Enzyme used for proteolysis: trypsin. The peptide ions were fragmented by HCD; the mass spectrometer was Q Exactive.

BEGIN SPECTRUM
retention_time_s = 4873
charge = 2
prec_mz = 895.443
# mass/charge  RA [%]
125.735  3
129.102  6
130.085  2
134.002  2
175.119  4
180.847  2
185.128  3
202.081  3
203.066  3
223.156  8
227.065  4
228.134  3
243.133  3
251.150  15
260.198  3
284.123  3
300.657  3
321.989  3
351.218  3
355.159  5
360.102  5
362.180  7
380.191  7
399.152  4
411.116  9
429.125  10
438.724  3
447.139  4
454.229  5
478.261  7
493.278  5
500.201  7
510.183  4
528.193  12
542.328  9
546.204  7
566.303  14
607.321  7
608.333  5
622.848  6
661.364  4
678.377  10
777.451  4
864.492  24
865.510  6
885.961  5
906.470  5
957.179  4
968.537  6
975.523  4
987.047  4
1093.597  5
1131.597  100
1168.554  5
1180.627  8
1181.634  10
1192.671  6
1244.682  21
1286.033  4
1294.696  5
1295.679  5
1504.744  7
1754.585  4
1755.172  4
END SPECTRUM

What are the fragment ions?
[(175.119, "y1 +R"), (478.261, "y4 +TTT"), (678.377, "y6 +SI"), (777.451, "y7 +V"), (1131.597, "y10 +PQE"), (566.303, "y10^2"), (1244.682, "y11 +L"), (622.848, "y11^2"), (360.102, "b3 +EDD"), (447.139, "b4 +S"), (546.204, "b5 +V"), (227.065, "b2-18"), (429.125, "b4-18"), (528.193, "b5-18"), (203.066, "internal DS"), (355.159, "internal PQE"), (454.229, "internal PQEV")]

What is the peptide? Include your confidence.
{"EDDSVLPQEVSITTTR": "99%"}
Probable co-eluting peptide: HLEINPDHSIIETLR (2+), giving b2 251.150, b3 380.191, b4 493.278, b5 607.321, y10 1180.627